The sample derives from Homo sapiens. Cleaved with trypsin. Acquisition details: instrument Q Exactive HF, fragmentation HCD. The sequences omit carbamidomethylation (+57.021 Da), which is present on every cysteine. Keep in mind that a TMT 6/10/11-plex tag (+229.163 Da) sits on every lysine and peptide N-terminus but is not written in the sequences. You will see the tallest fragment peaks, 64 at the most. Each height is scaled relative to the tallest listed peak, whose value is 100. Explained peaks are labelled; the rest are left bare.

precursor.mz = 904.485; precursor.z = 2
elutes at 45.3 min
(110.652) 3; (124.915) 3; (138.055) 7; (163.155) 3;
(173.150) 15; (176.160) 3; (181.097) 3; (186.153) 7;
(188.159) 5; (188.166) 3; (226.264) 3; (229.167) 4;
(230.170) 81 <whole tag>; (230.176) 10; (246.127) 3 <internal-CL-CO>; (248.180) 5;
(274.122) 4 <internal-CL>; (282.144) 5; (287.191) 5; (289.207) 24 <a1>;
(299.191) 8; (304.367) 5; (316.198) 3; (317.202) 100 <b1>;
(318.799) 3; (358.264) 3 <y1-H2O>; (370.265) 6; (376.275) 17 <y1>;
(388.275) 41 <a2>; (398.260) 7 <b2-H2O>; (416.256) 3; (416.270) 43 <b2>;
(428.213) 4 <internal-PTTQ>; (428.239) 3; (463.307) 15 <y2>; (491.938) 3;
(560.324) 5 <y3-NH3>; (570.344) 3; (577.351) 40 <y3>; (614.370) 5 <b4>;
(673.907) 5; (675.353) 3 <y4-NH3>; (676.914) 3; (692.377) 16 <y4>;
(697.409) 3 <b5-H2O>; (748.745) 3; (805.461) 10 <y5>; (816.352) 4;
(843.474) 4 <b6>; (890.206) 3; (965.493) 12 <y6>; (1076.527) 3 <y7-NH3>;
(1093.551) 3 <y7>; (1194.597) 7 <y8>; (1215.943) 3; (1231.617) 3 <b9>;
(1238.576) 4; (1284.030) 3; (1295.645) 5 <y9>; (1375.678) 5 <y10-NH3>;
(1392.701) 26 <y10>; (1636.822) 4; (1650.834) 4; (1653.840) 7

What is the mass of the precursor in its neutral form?
Using (m/z − 1.00728) × 2, the mass is 1806.955 Da.

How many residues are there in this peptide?
12 residues in total.

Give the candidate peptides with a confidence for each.
SVPTTQCLDNSK
Confidence: 0.99